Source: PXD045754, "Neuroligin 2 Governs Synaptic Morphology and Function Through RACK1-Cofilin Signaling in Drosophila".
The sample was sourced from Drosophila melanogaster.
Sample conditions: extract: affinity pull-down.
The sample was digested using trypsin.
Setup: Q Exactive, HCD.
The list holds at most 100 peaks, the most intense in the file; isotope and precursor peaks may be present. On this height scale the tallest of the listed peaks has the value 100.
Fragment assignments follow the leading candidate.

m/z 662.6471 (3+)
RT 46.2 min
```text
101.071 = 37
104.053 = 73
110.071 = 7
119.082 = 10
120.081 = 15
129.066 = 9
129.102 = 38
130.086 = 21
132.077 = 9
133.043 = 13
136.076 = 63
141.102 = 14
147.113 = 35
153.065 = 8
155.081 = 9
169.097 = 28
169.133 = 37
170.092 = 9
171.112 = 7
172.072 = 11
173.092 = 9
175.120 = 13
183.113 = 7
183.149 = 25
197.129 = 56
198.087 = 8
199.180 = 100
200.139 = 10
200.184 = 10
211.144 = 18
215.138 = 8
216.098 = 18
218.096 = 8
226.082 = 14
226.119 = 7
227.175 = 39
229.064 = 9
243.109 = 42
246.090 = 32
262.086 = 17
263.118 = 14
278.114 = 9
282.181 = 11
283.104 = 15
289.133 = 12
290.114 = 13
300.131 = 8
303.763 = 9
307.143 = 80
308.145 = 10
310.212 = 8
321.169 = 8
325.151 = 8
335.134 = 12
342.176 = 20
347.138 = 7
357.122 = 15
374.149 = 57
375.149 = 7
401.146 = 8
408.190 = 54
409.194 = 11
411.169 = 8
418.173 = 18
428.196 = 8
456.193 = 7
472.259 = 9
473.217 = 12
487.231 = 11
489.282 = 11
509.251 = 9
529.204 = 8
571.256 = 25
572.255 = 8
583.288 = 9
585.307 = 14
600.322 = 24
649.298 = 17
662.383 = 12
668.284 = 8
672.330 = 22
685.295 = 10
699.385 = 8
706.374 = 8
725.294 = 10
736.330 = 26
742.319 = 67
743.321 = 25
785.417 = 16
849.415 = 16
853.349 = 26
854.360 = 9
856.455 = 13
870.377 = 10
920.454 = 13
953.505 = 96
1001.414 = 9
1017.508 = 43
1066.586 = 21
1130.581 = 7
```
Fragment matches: y1+ = 147.113; y2+ = 307.143; y3+ = 408.190; y4+ = 571.256; y5+ = 685.295; y6+ = 742.319; y7+ = 870.377; y8+ = 1001.414; b2+ = 227.175; b4+ = 472.259; b5+ = 600.322; b6+ = 699.385; y1-H2O+ = 129.102; y1-NH3+ = 130.086; y2-H2O+ = 289.133; y2-NH3+ = 290.114; y6-NH3+ = 725.294; y7-NH3+ = 853.349; b5-NH3+ = 583.288; a2+ = 199.180; internal QGN = 300.131; internal GNY = 335.134; internal NQV = 342.176; internal TNM = 347.138; internal MNQ = 374.149; internal ATNM = 418.173; internal MNQV = 473.217; internal IMNQ = 487.231; immonium Q = 101.071; immonium M = 104.053; immonium C(cam) = 133.043; immonium Y = 136.076; a2+ isotope = 200.184; y2+ isotope = 308.145; internal MNQ isotope = 375.149; y3+ isotope = 409.194; y4+ isotope = 572.255; y6+ isotope = 743.321; y7-NH3+ isotope = 854.360
Putative peptide: LIMNQVATNMQGNYTC[Carbamidomethyl]K
Confidence in the match: 0.99
Backbone bonds with an ion: 12 of 16 | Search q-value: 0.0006 | Protein: Protein Obscurin (Obsc, A8DYP0) | Protein positions: 1658-1674 | Neutral mass: 1984.919 Da | Residues the ladder does not order: M3-N4, A7-N9